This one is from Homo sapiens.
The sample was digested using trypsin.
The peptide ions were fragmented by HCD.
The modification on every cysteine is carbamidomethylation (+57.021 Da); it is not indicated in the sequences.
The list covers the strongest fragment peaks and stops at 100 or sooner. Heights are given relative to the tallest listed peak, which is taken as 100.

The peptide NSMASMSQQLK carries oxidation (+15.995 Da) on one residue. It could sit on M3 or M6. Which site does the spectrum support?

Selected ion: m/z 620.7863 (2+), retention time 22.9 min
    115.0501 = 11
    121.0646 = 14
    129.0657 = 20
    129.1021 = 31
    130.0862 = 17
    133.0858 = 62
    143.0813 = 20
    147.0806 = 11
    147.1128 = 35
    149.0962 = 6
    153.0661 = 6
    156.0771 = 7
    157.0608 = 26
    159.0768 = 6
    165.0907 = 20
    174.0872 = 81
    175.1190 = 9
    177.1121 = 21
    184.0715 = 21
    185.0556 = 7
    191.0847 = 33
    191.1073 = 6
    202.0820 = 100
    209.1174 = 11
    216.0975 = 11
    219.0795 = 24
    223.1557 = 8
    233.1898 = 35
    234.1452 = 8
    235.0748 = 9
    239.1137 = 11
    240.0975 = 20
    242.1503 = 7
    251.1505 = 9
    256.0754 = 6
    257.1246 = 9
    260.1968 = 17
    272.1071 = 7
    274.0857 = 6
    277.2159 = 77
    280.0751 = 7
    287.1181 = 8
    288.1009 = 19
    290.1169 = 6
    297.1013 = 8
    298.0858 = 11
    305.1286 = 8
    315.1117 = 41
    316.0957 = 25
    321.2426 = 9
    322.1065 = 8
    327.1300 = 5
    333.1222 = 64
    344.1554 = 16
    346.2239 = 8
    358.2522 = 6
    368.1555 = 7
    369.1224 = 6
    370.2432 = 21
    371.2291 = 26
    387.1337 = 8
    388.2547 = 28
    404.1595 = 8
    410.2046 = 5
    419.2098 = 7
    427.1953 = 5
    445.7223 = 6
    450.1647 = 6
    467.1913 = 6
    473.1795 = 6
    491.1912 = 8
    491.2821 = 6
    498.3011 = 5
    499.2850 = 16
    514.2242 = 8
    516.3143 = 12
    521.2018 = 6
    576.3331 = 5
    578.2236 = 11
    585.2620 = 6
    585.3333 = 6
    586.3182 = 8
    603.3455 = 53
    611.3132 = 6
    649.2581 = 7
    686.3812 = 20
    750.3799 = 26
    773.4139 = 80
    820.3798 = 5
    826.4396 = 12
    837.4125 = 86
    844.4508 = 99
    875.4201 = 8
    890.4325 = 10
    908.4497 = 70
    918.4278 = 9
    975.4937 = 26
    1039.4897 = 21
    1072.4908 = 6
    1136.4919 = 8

The observation of b_3 at 333.1222, y_7 at 837.4125 and y_8 at 908.4497 is consistent with M6 and inconsistent with M3. NSMASM(ox)SQQLK, with M6 as the site.

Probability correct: 0.99
Peak annotations: y_1-H2O = 129.1021, y_1-NH3 = 130.0862, y_1 = 147.1128, internal-AS = 159.0768, a_2 = 174.0872, b_2-H2O = 184.0715, b_2-NH3 = 185.0556, internal-SM-CO = 191.0847, b_2 = 202.0820, internal-SQ = 216.0975, internal-SM = 219.0795, internal-SM(ox) = 235.0748, internal-QL = 242.1503, internal-QQ = 257.1246, y_2 = 260.1968, internal-SMA-H2O = 272.1071, internal-SMA = 290.1169, a_3 = 305.1286, b_3-H2O = 315.1117, b_3-NH3 = 316.0957, internal-SM(ox)S = 322.1065, b_3 = 333.1222, internal-SQQ = 344.1554, y_3-H2O = 370.2432, y_3-NH3 = 371.2291, b_4-NH3 = 387.1337, y_3 = 388.2547, b_4 = 404.1595, y_7-H2O^2+ = 410.2046, y_7^2+ = 419.2098, y_8-H2O^2+ = 445.7223, internal-SM(ox)SQ = 450.1647, b_5-H2O = 473.1795, b_5 = 491.1912, y_4-H2O = 498.3011, y_4-NH3 = 499.2850, y_4 = 516.3143, y_5-H2O = 585.3333, y_5-NH3 = 586.3182, y_5 = 603.3455, y_6-CH4SO = 686.3812, y_6 = 750.3799, y_7-CH4SO = 773.4139, y_7-NH3 = 820.3798, y_7 = 837.4125, y_8-CH4SO = 844.4508, y_8-H2O = 890.4325, y_8 = 908.4497, y_9-CH4SO = 975.4937, y_9 = 1039.4897